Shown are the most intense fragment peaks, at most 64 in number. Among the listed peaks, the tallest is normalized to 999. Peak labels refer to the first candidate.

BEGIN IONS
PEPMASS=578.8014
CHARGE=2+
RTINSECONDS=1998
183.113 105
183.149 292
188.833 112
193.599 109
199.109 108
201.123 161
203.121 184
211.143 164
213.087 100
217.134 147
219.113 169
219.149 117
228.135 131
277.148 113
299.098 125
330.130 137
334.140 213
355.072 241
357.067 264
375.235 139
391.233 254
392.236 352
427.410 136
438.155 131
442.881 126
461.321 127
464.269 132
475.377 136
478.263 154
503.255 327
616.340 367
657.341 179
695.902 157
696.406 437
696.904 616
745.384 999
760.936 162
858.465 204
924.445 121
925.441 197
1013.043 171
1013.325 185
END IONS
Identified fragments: y4 at 503.255, y5 +L at 616.340, y6 +E at 745.384, y7 +I at 858.465, y8²⁺ +P at 478.263
Match: SGGPIELDNVR
Match probability: 0.99
Formula: C48H81N15O18; Error: -0.1 ppm; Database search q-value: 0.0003; Protein: Uncharacterized protein (CTHT_0072760, G0SG01); Position in protein: 1020-1030; Organism: Chaetomium thermophilum; Stretches of unproven order: S1-G3, D8-R11

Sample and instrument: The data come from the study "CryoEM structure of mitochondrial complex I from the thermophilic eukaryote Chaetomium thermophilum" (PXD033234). This sample is of Thermochaetoides thermophila origin. Experimental condition: material: purified mitochondrial complex I. The sample was digested using trypsin. The fragmentation method was HCD, and the measurements were made on Orbitrap Fusion Lumos.